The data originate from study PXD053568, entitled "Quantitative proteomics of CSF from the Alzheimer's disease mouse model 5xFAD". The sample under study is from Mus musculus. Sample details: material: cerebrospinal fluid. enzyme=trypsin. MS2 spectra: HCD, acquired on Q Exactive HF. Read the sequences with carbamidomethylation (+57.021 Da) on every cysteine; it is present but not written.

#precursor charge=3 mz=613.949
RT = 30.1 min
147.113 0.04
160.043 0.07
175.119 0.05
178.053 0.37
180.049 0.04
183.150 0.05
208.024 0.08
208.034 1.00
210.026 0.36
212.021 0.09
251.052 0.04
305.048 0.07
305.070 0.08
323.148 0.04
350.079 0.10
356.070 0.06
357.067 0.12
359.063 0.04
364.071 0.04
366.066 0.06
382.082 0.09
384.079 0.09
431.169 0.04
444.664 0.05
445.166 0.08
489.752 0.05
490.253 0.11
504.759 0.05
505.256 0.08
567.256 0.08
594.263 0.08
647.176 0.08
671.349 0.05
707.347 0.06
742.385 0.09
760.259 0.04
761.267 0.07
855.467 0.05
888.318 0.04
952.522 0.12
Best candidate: GQHAAEIQPLAQSHATK, carrying an iron(III) ion in place of three protons (+52.911 Da) at an undetermined site
P(correct): 40%
Measured neutral mass: 1838.825 Da
Explained peaks: {"y1": 147.113, "y6": 671.349, "y7": 742.385, "y8": 855.467, "y9": 952.522, "b3": 323.148, "b6": 647.176, "b7": 760.259, "b8": 888.318, "b8++": 444.664}